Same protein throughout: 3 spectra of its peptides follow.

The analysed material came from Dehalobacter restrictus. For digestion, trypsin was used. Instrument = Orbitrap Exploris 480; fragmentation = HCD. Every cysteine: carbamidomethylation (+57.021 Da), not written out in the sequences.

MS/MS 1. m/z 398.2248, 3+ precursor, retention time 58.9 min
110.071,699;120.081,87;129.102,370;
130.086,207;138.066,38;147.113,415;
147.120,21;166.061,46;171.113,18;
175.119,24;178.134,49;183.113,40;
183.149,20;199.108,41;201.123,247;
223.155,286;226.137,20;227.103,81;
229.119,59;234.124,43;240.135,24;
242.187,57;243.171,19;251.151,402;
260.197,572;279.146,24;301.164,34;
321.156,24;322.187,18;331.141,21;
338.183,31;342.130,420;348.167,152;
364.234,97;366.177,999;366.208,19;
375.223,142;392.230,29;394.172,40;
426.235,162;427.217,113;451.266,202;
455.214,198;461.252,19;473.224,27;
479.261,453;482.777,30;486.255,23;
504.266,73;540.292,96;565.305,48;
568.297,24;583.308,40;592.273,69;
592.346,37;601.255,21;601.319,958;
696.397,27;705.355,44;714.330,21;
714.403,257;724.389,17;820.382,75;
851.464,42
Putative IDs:
#1 IDLHIPEDLK [very strong, 99%]
Peaks accounted for:
- 366.177: int. DLH
- 601.319: y5
- 110.071: imm(H)
- 260.197: y2
- 479.261: b4
- 342.130: int. PED
- 147.113: y1
- 251.151: int. LH
- 129.102: y1-H2O
- 223.155: int. LH-CO
- 714.403: y6
- 201.123: a2
- 130.086: y1-NH3
- 451.266: a4
- 455.214: int. IPED
- 426.235: y7++
- 375.223: y3
- 364.234: int. LHI
- 540.292: y9++
- 227.103: int. PE
- 504.266: y4
- 229.119: b2
- 242.187: y2-H2O
- 851.464: y7
- 199.108: int. PE-CO
- 583.308: y5-H2O
- 592.346: b5
- 301.164: y5++
- 482.777: y8++
- 696.397: y6-H2O
- 240.135: b4++
- 486.255: y4-H2O
- 461.252: b4-H2O
- 243.171: y2-NH3
- 322.187: y8+++

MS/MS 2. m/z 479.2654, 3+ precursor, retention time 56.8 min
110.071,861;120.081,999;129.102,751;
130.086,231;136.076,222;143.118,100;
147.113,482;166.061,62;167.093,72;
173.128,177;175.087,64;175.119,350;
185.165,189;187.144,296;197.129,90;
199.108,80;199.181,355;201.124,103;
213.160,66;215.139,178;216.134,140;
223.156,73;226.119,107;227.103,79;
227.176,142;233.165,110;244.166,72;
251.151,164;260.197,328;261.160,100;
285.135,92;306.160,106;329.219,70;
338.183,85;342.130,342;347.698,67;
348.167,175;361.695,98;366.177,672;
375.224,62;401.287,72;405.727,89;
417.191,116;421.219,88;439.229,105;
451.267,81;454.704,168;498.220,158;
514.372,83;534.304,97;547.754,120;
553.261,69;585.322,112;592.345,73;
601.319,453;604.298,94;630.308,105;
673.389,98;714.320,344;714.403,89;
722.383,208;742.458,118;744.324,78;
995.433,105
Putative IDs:
#1 DKIDLHIPEDLK [very strong, 99%]
Peaks accounted for:
- 110.071: imm(H)
- 129.102: y1-H2O
- 366.177: int. DLH
- 147.113: y1
- 601.319: y5
- 342.130: int. PED
- 260.197: y2
- 130.086: y1-NH3
- 722.383: b6
- 216.134: a2
- 585.322: b5
- 226.119: b2-H2O
- 361.695: b6++
- 714.403: y6
- 227.103: b2-NH3
- 329.219: a3
- 375.224: y3

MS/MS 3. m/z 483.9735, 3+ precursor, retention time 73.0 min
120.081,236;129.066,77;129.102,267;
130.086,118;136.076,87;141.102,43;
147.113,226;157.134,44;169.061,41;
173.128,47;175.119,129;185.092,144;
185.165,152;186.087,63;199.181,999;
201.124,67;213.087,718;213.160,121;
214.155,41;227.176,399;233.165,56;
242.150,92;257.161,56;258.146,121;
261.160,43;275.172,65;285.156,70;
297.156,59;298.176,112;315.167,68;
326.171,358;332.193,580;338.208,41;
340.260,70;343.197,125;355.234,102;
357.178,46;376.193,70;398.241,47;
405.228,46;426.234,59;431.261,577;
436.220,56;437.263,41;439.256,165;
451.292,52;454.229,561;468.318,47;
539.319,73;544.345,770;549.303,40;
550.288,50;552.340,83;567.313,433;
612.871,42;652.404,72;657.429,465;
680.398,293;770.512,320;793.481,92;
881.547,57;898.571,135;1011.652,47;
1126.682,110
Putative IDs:
#1 ILPDIQIILVGQK [very strong, 99%]
Peaks accounted for:
- 199.181: a2
- 544.345: y5
- 213.087: int. PD
- 332.193: y3
- 431.261: y4
- 454.229: int. PDIQ
- 657.429: y6
- 567.313: int. PDIQI
- 227.176: b2
- 326.171: int. LPD
- 770.512: y7
- 680.398: b6
- 129.102: y1-H2O
- 147.113: y1
- 439.256: b4
- 185.165: int. LV-CO
- 185.092: int. PD-CO
- 898.571: y8
- 213.160: int. LV
- 258.146: y2-NH3
- 130.086: y1-NH3
- 1126.682: y10
- 355.234: int. IQI
- 242.150: int. IQ
- 793.481: b7
- 552.340: b5
- 652.404: a6
- 285.156: int. VGQ
- 340.260: int. IIL
- 315.167: y3-NH3
- 275.172: y2
- 186.087: int. GQ
- 881.547: y8-NH3
- 257.161: y2-H2O
- 1011.652: y9
- 468.318: int. IQII
- 398.241: int. LVGQ
- 357.178: int. DIQ
- 214.155: int. IQ-CO

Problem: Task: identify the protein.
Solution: Phosphate acyltransferase (plsX, A0A857DMD8).

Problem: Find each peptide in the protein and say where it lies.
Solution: ILPDIQIILVGQK (27-39), DKIDLHIPEDLK (40-51), IDLHIPEDLK (42-51).

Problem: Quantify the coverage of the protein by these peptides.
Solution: 25 of 331 residues; coverage 8%.